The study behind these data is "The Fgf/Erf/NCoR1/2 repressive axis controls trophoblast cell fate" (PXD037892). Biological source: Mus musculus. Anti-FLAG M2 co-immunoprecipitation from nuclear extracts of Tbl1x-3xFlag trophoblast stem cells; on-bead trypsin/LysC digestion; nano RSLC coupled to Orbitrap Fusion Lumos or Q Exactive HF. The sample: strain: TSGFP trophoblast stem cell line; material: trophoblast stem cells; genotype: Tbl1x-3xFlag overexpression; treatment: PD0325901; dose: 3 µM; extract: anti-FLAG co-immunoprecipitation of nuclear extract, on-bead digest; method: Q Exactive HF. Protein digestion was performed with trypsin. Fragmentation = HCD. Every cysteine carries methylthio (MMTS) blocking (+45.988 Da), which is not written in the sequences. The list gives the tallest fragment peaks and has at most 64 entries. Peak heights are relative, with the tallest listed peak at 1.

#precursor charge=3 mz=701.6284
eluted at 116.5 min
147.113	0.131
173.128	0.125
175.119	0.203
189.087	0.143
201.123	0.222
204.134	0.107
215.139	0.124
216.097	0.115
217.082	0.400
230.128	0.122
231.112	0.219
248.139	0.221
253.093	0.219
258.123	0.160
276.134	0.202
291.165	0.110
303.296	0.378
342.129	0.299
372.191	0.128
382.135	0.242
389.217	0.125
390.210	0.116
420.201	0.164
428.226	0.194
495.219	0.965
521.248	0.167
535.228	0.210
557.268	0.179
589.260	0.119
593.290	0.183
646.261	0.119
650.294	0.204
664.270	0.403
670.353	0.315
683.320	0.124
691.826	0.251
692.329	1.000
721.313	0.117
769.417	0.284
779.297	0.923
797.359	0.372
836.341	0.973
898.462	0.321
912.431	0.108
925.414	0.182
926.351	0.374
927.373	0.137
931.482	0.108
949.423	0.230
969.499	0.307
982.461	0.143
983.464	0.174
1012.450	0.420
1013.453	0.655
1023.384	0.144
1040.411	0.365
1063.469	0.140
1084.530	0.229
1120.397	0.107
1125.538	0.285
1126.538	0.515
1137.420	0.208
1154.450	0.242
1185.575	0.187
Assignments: 175.119 y1 +R, 420.201 y3 +MN, 535.228 y4 +D, 664.270 y5 +E, 779.297 y6 +D, 1040.411 y8 +NF, 1154.450 y9 +N, 253.093 b2 +HD, 382.135 b3 +E, 495.219 b4 +L, 721.313 b6 +PE, 836.341 b7 +D, 949.423 b8 +I, 1063.469 b9 +N, 589.260 b10++ +N, 646.261 y5-H2O, 1023.384 y8-NH3, 1137.420 y9-NH3, 342.129 int. PED
Top candidate: HDELPEDINNFDEDMNR (near certain)
Share of listed intensity explained: 37%; From protein: Retrotransposon-derived protein PEG10 (Peg10, Q7TN75); Organism: Mus musculus; Precursor neutral mass: 2101.863 Da
Further peaks fit a co-eluting peptide: QFLSQFEMQSR, 2+, precursor 700.83. Ions: 276.134 b2, 389.217 b3, 390.210 y3, 521.248 y4, 650.294 y5, 797.359 y6, 925.414 y7, 1012.450 y8, 1125.538 y9